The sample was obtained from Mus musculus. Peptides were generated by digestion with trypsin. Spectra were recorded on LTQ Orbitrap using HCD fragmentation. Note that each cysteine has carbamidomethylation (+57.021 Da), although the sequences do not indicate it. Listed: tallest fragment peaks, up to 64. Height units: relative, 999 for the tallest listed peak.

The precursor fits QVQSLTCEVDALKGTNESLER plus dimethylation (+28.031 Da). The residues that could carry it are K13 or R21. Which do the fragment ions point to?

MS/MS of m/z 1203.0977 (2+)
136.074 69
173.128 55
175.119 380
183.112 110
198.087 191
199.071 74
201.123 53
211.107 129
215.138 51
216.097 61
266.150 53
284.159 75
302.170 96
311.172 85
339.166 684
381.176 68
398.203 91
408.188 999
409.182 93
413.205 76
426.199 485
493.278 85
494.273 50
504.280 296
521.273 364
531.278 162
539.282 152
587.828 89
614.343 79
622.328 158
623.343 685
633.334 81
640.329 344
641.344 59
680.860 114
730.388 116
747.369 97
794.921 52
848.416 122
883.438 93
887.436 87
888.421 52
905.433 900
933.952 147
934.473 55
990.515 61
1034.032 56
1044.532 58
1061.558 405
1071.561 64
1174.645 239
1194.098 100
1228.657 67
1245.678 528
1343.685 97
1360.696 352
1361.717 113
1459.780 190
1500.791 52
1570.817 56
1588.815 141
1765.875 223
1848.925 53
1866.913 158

QVQSLTCEVDALK(+28.03)GTNESLER, with K13 as the site. It is K13, and not R21, that fits y1 at 175.119, y4 at 504.280 and y8 at 905.433.

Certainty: strong, 90%
Peak annotations:
* 175.12 = y1
* 504.28 = y4
* 747.37 = y6
* 848.42 = y7
* 905.43 = y8
* 1061.56 = y9
* 1174.65 = y10
* 587.83 = y10++
* 1245.68 = y11
* 623.34 = y11++
* 1360.70 = y12
* 680.86 = y12++
* 1459.78 = y13
* 730.39 = y13++
* 1588.82 = y14
* 794.92 = y14++
* 1500.79 = b13
* 887.44 = y8-H2O
* 888.42 = y8-NH3
* 1044.53 = y9-NH3
* 1228.66 = y11-NH3
* 614.34 = y11-H2O++
* 1343.69 = y12-NH3
* 1570.82 = y14-H2O
* 211.11 = b2-NH3
* 339.17 = b3-NH3
* 426.20 = b4-NH3
* 539.28 = b5-NH3
* 640.33 = b6-NH3
* 1194.10 = prec-H2O++
* 173.13 = internal SL-CO
* 183.11 = internal SL-H2O
* 198.09 = internal QS-H2O
* 201.12 = internal SL
* 215.14 = internal LT
* 216.10 = internal QS
* 284.16 = internal SLT-H2O
* 302.17 = internal SLT